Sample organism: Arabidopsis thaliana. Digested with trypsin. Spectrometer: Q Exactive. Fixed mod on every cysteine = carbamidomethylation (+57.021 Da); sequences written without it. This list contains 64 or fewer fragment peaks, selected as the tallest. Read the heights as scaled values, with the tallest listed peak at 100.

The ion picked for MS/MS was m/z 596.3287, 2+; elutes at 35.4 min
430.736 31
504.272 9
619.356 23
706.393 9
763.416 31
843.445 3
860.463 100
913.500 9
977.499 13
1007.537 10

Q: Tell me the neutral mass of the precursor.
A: Evaluating 2 × (m/z − 1.00728) gives 1190.643 Da.

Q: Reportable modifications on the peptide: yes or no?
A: Negative.

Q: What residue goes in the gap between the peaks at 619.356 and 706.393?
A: The gap comes to 87.037. The residue that fits is serine (S), residue mass 87.032.

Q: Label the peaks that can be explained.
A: y8++ (430.74) | y9++ (504.27) | y5 (619.36) | y6 (706.39) | y7 (763.42) | y8-NH3 (843.45) | y8 (860.46) | y9 (1007.54)

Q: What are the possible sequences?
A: LAFPGSPIYAR
Assignment confidence: high

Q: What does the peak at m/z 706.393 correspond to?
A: You are looking at y6 at m/z 706.393, which corresponds to the last 6 residues (SPIYAR), charge 1+.

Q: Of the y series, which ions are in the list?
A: y5, y6, y7, y8 and y9.

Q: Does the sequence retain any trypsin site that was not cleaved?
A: No.